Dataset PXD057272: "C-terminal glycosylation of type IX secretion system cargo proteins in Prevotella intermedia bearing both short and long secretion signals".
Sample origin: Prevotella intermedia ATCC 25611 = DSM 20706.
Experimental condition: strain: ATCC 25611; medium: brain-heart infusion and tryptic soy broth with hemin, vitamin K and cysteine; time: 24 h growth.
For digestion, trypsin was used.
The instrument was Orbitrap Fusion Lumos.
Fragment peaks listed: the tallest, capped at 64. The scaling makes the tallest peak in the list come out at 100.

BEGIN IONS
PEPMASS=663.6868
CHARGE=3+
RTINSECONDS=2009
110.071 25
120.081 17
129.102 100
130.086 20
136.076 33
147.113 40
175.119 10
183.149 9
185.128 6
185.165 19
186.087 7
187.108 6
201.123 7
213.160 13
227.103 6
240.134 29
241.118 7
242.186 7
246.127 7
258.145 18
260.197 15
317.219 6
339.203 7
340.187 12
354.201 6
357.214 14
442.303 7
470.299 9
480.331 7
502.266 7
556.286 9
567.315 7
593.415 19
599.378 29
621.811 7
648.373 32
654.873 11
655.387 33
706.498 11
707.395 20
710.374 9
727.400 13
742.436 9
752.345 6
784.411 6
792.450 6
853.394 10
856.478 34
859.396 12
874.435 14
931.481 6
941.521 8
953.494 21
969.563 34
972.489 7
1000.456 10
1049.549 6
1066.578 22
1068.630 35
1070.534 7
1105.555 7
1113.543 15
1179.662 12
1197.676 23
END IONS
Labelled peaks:
  147.11 y1
  648.37 y5
  941.52 y8
  874.44 y15^2
  242.19 b2
  1105.56 b10
  621.81 b11^2
  129.10 y1-H2O
  130.09 y1-NH3
  258.15 y2-H2O
  502.27 internal PFKE
  110.07 Imm-H
  120.08 Imm-F
Likeliest peptide: KLTDEFNSIGHVPFKEK (fairly confident, 90%)
Chemical formula: C91H141N23O27 | Calculated monoisotopic mass: 1988.0367 Da | Error: +0.9 ppm | Intensity explained: 31% | Order not fixed by the main ion series: K1-L2, T3-I9, P13-E16
Looks chimeric with: VILFTSSTSGEGK, 2+, precursor 663.35. Ions: b2 213.16, y8 752.35, y9 853.39, y10 1000.46, y11 1113.54